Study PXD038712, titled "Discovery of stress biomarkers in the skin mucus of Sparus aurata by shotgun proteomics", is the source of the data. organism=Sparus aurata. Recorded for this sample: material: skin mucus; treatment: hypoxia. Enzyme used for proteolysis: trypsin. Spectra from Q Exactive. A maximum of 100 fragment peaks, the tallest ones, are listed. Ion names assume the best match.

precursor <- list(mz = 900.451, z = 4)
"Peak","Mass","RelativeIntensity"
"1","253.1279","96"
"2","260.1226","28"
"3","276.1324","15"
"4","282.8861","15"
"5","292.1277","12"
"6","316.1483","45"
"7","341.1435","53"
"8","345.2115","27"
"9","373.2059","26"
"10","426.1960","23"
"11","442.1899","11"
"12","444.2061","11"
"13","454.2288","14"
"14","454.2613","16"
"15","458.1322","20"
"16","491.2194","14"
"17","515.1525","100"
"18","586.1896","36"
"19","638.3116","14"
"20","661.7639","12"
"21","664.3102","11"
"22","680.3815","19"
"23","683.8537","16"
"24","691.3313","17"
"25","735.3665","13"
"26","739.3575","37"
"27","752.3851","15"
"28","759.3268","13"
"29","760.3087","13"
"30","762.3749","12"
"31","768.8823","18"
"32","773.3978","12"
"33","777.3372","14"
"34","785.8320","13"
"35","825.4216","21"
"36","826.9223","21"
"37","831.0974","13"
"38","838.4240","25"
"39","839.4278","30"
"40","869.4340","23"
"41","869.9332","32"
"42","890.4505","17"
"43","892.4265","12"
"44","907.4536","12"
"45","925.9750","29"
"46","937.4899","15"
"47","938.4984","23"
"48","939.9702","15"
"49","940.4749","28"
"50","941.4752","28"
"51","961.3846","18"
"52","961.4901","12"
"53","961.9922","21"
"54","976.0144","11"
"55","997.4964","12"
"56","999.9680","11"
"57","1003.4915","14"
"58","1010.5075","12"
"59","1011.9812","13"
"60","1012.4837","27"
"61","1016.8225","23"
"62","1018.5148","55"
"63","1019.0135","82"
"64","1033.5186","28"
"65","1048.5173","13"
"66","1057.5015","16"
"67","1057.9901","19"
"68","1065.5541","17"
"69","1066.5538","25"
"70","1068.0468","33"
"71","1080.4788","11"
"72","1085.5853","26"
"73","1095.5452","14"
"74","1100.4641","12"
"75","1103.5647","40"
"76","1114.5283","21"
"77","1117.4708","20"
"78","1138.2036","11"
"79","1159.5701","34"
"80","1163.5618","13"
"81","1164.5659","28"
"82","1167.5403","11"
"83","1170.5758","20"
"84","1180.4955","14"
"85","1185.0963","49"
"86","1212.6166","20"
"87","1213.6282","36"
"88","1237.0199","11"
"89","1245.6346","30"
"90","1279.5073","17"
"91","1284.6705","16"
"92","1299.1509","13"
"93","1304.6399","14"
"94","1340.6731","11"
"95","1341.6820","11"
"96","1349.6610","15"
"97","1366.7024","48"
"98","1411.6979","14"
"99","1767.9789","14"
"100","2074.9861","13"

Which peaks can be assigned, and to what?
mz,ion
491.2194,y5
691.3313,y7 +TV
762.3749,y8 +A
1033.5186,y11 +GTL
1170.5758,y12 +H
1366.7024,y14 +PV
683.8537,y14^2
752.3851,y15^2 +H
869.4340,y17^2 +SF
925.9750,y18^2 +I
961.4901,y19^2 +A
1018.5148,y20^2 +N
1068.0468,y21^2 +V
1103.5647,y22^2 +A
1185.0963,y23^2 +Y
1299.1509,y25^2 +DI
1411.6979,y27^2 +PQ
941.4752,y27^3
777.3372,b8
1117.4708,b11 +PQD
1349.6610,y14-NH3
759.3268,b8-H2O
760.3087,b8-NH3
341.1435,internal-PQD
442.1899,internal-TPQD
454.2288,internal-PQDI
869.9332,y17^2 13C
961.9922,y19^2 13C
1019.0135,y20^2 13C

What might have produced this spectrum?
* SNGTNTTTPQDIYAVNAISFHPVHGTLATVGSDGR (confidence 0.90)

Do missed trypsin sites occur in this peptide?
There are none.